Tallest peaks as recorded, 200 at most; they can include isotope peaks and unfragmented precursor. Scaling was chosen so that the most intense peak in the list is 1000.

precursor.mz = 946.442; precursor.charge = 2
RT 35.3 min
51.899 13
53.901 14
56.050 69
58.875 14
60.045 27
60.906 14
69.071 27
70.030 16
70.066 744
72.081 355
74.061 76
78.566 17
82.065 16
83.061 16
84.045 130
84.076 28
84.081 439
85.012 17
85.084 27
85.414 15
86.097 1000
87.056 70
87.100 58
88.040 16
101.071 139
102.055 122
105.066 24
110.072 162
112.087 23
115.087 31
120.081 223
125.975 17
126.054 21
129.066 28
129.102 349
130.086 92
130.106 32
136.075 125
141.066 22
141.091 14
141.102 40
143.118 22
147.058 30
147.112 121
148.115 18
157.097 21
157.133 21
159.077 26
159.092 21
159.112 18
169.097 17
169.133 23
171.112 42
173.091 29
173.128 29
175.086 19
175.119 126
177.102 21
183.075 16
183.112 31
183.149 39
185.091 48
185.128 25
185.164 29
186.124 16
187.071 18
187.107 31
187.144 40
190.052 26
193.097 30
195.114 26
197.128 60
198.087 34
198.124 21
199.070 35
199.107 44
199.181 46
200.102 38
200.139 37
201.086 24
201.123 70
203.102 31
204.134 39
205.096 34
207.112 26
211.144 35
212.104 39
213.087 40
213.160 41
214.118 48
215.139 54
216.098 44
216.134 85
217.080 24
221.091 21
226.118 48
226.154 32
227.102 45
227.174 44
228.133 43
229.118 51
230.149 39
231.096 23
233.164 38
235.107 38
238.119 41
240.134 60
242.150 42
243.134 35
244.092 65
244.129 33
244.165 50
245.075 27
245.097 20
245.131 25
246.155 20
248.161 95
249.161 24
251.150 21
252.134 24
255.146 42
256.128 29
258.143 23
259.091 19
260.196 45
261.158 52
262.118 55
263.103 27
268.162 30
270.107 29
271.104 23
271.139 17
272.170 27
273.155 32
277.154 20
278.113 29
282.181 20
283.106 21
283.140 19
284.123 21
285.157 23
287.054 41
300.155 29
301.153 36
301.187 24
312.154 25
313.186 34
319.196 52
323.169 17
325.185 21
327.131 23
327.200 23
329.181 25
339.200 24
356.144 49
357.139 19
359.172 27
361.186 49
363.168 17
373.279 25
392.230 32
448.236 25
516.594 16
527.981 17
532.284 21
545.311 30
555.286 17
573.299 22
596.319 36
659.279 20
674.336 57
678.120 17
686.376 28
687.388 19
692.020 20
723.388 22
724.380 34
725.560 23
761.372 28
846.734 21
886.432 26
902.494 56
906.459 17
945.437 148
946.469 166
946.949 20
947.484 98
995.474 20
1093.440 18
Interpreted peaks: 147.112: y1, 248.161: y2, 319.196: y3, 448.236: y4, 674.336: y6, 761.372: y7, 995.474: y9, 216.134: b2, 273.155: b3, 723.388: b7, 129.102: y1-H2O, 130.086: y1-NH3, 230.149: y2-H2O, 301.187: y3-H2O, 198.124: b2-H2O, 199.107: b2-NH3, 255.146: b3-H2O, 256.128: b3-NH3, 60.045: a1, 262.118: internal GFG, 356.144: internal PEE, 70.066: immonium P, 72.081: immonium V, 74.061: immonium T, 84.045: immonium E-H2O, 84.081: immonium K-NH3, 102.055: immonium E, 120.081: immonium F, 85.084: immonium K-NH3 iso1, 130.106: y1-H2O iso1, 148.115: y1 iso1
Rank 1: SKGFGFVC[Propionamide]FSSPEEATK, probability 90%
Modifications: propionamide on C8
Elemental formula: C85H126N20O27S
Cleavages seen: 10 of 16
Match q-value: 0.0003
Precursor neutral mass: 1890.869 Da

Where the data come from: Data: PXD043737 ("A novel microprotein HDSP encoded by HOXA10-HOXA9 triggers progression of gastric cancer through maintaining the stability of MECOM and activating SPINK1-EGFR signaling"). The specimen is from Homo sapiens. Protease for the digest: trypsin. Acquisition: HCD on Q Exactive HF.